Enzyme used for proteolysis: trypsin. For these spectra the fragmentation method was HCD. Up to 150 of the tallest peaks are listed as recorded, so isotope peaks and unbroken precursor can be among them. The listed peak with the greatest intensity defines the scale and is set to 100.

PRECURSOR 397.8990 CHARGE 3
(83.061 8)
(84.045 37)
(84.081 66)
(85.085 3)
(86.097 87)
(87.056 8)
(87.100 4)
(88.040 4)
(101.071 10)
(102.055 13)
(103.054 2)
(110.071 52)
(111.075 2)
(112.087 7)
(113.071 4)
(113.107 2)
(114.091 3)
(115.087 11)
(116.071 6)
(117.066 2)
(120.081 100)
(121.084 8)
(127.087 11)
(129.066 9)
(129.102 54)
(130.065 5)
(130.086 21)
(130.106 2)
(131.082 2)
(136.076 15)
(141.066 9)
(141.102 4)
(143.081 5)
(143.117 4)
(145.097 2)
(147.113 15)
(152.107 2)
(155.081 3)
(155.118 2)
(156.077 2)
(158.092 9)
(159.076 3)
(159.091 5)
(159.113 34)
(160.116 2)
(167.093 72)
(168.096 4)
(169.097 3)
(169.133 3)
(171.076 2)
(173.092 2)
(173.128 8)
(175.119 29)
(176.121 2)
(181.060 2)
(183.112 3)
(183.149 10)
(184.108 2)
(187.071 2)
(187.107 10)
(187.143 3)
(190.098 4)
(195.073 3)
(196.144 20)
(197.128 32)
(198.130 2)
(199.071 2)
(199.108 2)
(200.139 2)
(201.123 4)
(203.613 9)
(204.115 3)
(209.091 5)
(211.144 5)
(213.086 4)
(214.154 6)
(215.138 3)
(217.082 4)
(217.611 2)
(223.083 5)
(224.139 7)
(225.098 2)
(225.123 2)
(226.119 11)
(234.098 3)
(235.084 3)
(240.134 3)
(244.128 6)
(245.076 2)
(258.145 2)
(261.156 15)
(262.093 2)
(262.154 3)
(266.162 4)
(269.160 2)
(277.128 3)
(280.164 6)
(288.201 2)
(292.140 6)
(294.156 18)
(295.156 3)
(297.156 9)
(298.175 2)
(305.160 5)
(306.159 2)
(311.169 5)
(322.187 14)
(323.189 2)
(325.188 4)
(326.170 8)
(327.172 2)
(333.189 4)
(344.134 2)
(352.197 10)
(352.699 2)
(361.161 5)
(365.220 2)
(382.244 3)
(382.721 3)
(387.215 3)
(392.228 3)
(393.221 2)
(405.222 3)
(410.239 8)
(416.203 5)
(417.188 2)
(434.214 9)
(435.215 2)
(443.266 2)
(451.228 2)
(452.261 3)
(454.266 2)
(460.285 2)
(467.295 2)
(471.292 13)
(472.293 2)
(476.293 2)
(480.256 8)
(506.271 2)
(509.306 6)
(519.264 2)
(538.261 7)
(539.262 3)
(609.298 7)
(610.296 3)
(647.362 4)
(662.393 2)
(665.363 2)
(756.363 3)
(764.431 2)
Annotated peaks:
147.113: y1
261.156: y2
131.082: y2^2
471.292: y4
333.189: y5^2
382.721: y6^2
129.102: y1-18
130.086: y1-17
244.128: y2-17
454.266: y4-17
224.139: b2-18
225.123: b2-17
311.169: b3-18
410.239: b4-18
509.306: b5-18
352.197: b6-18^2
101.071: a1
214.154: a2
325.188: internal PIN
393.221: internal VVH[Carbamidomethyl]
405.222: internal H[Carbamidomethyl]PI
480.256: internal SVVH[Carbamidomethyl]
519.264: internal H[Carbamidomethyl]PIN
84.045: imm(Q-17)
84.081: imm(K-17)
86.097: imm(L/I)
87.056: imm(N)
110.071: imm(H)
85.085: imm(K-17)+i
87.100: imm(L/I)+i
111.075: imm(H)+i
130.106: y1-18+i
352.699: b6-18^2+i
472.293: y4+i
Matches:
1. QLSVVH[Carbamidomethyl]PINK (likely)
Measured neutral mass: 1190.675 Da